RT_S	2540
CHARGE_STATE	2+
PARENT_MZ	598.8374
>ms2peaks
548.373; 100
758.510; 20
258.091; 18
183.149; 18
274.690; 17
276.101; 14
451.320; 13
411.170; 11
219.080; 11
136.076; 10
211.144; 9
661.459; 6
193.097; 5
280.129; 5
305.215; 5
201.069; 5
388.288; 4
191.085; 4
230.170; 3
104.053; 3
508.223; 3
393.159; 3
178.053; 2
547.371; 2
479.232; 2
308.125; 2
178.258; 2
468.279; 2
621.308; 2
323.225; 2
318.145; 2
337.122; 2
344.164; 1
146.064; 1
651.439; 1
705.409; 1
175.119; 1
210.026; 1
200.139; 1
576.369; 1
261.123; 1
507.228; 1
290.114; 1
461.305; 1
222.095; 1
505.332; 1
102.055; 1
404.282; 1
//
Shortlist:
#1 MSGYPLPK[TMTpro] (0.99)
Modifications: a TMTpro tag on K8 | Formula: C49[13C]7H90N10[15N]2O14S | Theoretical neutral mass: 1195.6596 Da | Mass error: +0.6 ppm | Intensity explained: 74% | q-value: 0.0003 | Protein match: Titin (Ttn, A2ASS6) | Residues: 1316-1323 | Species: Mus musculus | Observed mass: 1195.660 Da | Order taken from the database: M1-S2
Peaks accounted for: 451.320 y1, 548.373 y2, 661.459 y3, 758.510 y4, 219.080 b2, 276.101 b3, 201.069 b2-H2O, 258.091 b3-H2O, 191.085 a2, 183.149 internal-PL-CO, 211.144 internal-PL, 261.123 internal-YP, 290.114 internal-SGY-H2O, 308.125 internal-SGY, 318.145 internal-GYP, 104.053 imm(M), 136.076 imm(Y), 305.215 whole tag

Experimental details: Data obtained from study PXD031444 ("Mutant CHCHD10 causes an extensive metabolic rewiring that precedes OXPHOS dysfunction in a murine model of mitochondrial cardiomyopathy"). Origin (species): Mus musculus. Heart tissue was minced, homogenized and lysed in 9 M urea, 50 mM Tris pH 8 with phosphatase and protease inhibitors. LC-MS/MS was run on an Orbitrap Fusion Lumos. Experimental condition: material: heart. The peptides come from proteins digested with trypsin. Peptides were fragmented with HCD and the spectra were recorded on Orbitrap Fusion Lumos.